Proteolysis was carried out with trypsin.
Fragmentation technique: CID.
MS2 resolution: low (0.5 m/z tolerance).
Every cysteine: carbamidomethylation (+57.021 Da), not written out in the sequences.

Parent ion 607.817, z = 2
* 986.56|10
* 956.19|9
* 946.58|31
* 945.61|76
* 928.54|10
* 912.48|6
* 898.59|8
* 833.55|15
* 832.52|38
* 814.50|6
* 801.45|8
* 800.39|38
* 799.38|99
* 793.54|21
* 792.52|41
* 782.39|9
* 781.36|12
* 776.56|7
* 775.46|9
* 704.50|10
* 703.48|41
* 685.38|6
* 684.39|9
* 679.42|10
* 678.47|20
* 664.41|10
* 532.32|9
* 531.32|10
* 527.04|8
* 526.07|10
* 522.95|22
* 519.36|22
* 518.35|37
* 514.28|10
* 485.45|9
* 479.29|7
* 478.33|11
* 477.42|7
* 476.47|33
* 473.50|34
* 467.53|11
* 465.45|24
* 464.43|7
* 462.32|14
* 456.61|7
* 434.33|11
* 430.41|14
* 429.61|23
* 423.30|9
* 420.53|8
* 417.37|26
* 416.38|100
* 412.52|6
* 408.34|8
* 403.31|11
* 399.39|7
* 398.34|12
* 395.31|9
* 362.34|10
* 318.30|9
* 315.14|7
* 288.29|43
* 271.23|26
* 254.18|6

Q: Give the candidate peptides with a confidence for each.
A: VEGHNFDIRK
How sure: high

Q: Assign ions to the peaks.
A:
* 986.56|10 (y8)
* 956.19|9 (unassigned)
* 946.58|31 (unassigned)
* 945.61|76 (unassigned)
* 928.54|10 (unassigned)
* 912.48|6 (unassigned)
* 898.59|8 (unassigned)
* 833.55|15 (unassigned)
* 832.52|38 (unassigned)
* 814.50|6 (unassigned)
* 801.45|8 (unassigned)
* 800.39|38 (b7 13C)
* 799.38|99 (b7)
* 793.54|21 (y6 13C)
* 792.52|41 (y6)
* 782.39|9 (unassigned)
* 781.36|12 (b7-H2O)
* 776.56|7 (unassigned)
* 775.46|9 (y6-NH3)
* 704.50|10 (unassigned)
* 703.48|41 (unassigned)
* 685.38|6 (unassigned)
* 684.39|9 (b6)
* 679.42|10 (y5 13C)
* 678.47|20 (y5)
* 664.41|10 (unassigned)
* 532.32|9 (unassigned)
* 531.32|10 (y4)
* 527.04|8 (unassigned)
* 526.07|10 (unassigned)
* 522.95|22 (unassigned)
* 519.36|22 (unassigned)
* 518.35|37 (unassigned)
* 514.28|10 (y4-NH3)
* 485.45|9 (unassigned)
* 479.29|7 (unassigned)
* 478.33|11 (unassigned)
* 477.42|7 (unassigned)
* 476.47|33 (unassigned)
* 473.50|34 (unassigned)
* 467.53|11 (unassigned)
* 465.45|24 (y7(2+))
* 464.43|7 (unassigned)
* 462.32|14 (unassigned)
* 456.61|7 (unassigned)
* 434.33|11 (unassigned)
* 430.41|14 (unassigned)
* 429.61|23 (unassigned)
* 423.30|9 (b4)
* 420.53|8 (unassigned)
* 417.37|26 (y3 13C)
* 416.38|100 (y3)
* 412.52|6 (unassigned)
* 408.34|8 (unassigned)
* 403.31|11 (unassigned)
* 399.39|7 (unassigned)
* 398.34|12 (y3-H2O)
* 395.31|9 (a4)
* 362.34|10 (unassigned)
* 318.30|9 (unassigned)
* 315.14|7 (unassigned)
* 288.29|43 (unassigned)
* 271.23|26 (unassigned)
* 254.18|6 (unassigned)

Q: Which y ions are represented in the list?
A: y3, y4, y5, y6, y7 and y8.

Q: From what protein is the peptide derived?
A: Protein translocase subunit SecA (secA, Q8F4S9, Leptospira interrogans), residues 651 to 660; number of other genes with the same peptide: 1.

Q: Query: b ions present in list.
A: b4, b6 and b7.